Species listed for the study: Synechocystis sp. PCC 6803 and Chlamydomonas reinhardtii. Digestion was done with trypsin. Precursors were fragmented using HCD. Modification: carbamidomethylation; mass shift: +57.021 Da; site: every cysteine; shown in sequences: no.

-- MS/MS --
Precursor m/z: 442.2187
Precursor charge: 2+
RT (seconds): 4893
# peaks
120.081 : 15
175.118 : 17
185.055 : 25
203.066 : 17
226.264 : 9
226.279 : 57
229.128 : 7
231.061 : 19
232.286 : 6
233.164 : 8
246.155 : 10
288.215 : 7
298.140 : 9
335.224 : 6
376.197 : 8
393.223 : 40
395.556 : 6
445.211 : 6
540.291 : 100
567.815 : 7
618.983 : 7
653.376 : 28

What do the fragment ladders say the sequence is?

Precursor m/z = 442.2187, charge = 2+, neutral mass = 882.423 Da.

From a start of water plus a proton (19.018), the y ions read from the C-terminal end:
y1 175.118: +156.100 = R
y2 246.155: +71.037 = A
y3 393.223: +147.068 = F
y4 540.291: +147.068 = F
y5 653.376: +113.085 = L/I
From the final y ion to the whole peptide (MH+): 230.05 = possibly D + D

Putting the steps together: (230.05 Da)LFFAR. This is not a full sequence. Each L may be isoleucine.

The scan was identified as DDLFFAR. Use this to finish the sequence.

230.05 Da is DD, whose residues add up to 230.054.
Its calculated mass is 882.424 Da, and the precursor gives 882.423.

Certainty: confident, 99%
Fragment matches: 540.291: y4 | 393.223: y3 | 653.376: y5 | 231.061: b2 | 203.066: a2 | 175.118: y1 | 120.081: immonium F | 246.155: y2 | 376.197: y3-NH3 | 229.128: y2-NH3